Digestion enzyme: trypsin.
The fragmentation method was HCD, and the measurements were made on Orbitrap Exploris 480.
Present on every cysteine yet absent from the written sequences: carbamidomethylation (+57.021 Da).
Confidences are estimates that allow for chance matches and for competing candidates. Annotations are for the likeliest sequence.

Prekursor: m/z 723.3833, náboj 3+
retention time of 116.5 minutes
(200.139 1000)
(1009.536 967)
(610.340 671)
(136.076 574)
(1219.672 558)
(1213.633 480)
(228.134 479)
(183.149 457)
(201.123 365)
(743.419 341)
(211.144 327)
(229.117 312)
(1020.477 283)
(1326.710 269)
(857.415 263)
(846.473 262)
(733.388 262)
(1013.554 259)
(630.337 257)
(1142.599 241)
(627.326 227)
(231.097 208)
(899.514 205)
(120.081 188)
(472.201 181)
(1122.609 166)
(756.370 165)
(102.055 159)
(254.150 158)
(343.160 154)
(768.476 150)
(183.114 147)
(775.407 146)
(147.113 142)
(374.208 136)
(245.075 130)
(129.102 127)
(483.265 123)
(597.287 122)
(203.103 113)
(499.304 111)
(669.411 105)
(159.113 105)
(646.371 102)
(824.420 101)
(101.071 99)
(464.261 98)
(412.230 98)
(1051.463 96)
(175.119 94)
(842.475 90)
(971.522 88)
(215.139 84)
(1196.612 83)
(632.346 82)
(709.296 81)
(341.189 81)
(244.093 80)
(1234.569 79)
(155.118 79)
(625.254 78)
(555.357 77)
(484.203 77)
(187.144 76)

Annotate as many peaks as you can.
y1	147.11
y3	341.19
y4	412.23
y5	483.27
y6	630.34
y7	743.42
y8	842.48
y9	899.51
y10	1013.55
y11	1142.60
y12	1213.63
y13	1326.71
b2	228.13
b3	343.16
b4	472.20
y1-H2O	129.10
y12-NH3	1196.61
b8-H2O	824.42
b10-NH3	1009.54
a2	200.14
internal TI-CO	187.14
internal LD-CO	201.12
internal TI	215.14
internal LD	229.12
internal EN	244.09
internal DE	245.08
immonium E	102.06
immonium F	120.08

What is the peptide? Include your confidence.
NLDEVGTIIAENGVIFAAGHK
Match probability: 99%
Looks chimeric with: TELSYDVQDVYTEYAFAR, 3+, precursor 724.00. Ions: y1 175.12, b2 231.10, y4 464.26, y5 627.33, y6 756.37, y7 857.42, y8 1020.48, b9 1051.46, y10 1234.57